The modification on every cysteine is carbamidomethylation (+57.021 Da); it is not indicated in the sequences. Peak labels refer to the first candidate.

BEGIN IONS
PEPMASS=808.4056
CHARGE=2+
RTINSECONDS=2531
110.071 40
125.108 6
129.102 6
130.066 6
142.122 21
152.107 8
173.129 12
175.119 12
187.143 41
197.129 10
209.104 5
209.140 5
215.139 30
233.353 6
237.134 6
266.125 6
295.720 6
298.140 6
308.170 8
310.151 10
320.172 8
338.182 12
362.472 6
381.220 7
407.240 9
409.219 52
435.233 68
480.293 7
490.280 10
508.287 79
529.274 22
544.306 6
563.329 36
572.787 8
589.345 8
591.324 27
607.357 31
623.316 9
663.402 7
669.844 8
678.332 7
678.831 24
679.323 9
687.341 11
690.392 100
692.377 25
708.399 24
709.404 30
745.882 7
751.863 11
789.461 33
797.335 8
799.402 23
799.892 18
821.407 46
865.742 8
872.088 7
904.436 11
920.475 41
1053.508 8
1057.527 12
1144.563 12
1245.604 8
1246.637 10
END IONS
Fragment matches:
y1 +R	175.119
y2 +Y	338.182
y3 +P	435.233
y4 +K	563.329
y5 +E	692.377
y6 +E	821.407
y7 +V	920.475
y8 +H	1057.527
y8(2+)	529.274
y9 +S	1144.563
y9(2+)	572.787
y10 +T	1245.604
y10(2+)	623.316
y11(2+) +Q	687.341
y12(2+) +E	751.863
y2-H2O	320.172
y11-NH3(2+)	678.831
b6-H2O	678.332
a2	215.139
parent-H2O(2+)	799.402
parent-NH3(2+)	799.892
int(HV-CO)	209.140
int(HV)	237.134
immonium H	110.071
Rank 1: LEQTSHVEEKPYR
How sure: 99%
Could also be: n/a
Elemental formula: C70H110N20O24
Cleavages seen: 12 of 12
Protein: Alpha/beta-tubulin-N-acetyltransferase 9 (NAT9, Q9BTE0)
Observed mass: 1614.797 Da
Order not fixed by the main ion series: none

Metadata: The biological source of the sample is Homo sapiens. Fragmentation was carried out by HCD.